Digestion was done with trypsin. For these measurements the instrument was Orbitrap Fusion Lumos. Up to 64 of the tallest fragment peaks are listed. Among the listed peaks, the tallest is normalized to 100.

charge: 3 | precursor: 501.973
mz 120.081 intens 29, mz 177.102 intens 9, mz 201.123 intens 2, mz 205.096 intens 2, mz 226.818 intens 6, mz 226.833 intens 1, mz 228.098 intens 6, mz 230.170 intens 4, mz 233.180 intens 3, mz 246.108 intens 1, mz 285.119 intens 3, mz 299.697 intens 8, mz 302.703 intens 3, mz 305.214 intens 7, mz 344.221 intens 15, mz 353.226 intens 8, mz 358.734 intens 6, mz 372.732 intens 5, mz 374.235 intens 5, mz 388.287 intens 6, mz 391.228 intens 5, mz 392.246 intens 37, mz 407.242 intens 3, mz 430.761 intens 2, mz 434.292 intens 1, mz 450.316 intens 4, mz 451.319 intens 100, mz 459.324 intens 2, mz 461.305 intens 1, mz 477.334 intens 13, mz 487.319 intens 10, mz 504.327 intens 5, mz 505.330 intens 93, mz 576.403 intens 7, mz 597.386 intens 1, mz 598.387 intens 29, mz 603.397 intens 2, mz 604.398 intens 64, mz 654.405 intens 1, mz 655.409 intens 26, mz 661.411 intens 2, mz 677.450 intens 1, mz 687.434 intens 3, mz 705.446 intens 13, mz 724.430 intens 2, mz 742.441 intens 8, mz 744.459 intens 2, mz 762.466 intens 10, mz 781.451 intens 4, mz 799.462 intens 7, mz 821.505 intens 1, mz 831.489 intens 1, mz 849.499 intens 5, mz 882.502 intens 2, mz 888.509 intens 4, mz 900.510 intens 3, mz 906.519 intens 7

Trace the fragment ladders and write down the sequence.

Neutral precursor mass: 1502.897 Da, from m/z 501.973 at charge 3+.

Beginning at water plus a proton (19.018), read the y ions from the C-terminus:
y1 451.319: +432.301 = K(+304.21)
y2 598.387: +147.068 = F
y3 655.409: +57.022 = G
y4 742.441: +87.032 = S
y5 799.462: +57.021 = G
y6 900.510: +101.048 = T
Interval from the last y ion to the full peptide (MH+): 603.39 = a stretch of undetermined residues

b ions read from the N-terminal end; the starting point is a proton (1.007):
b1 392.246: +391.239 = S with the terminal +304.21
b2 505.330: +113.084 = L/I
b3 604.398: +99.068 = V
b4 705.446: +101.048 = T
b5 762.466: +57.020 = G
b6 849.499: +87.033 = S
b7 906.519: +57.020 = G
MH+ - H2O - last b ion: 579.37 = possibly F + K(+304.21)

The matched peptide reads (tmtpro)-SIVTGSGFK(tmtpro) and has a calculated mass of 1502.895 Da. Note that the steps do not separate L from I.

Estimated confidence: very high
Assignments: imm. F 120.081 | internal GF-CO 177.102 | internal VT 201.123 | internal GF 205.096 | internal TGS-H2O 228.098 | internal TGS 246.108 | y2(2+) 299.697 | whole tag 305.214 | y5-H2O(2+) 391.228 | b1 392.246 | y1-NH3 434.292 | y1 451.319 | a2 477.334 | b2-H2O 487.319 | b2 505.330 | a3 576.403 | y2 598.387 | b3 604.398 | y3 655.409 | a4 677.450 | b4-H2O 687.434 | b4 705.446 | y4-H2O 724.430 | y4 742.441 | b5-H2O 744.459 | b5 762.466 | y5-H2O 781.451 | y5 799.462 | a6 821.505 | b6-H2O 831.489 | b6 849.499 | y6-H2O 882.502 | b7-H2O 888.509 | y6 900.510 | b7 906.519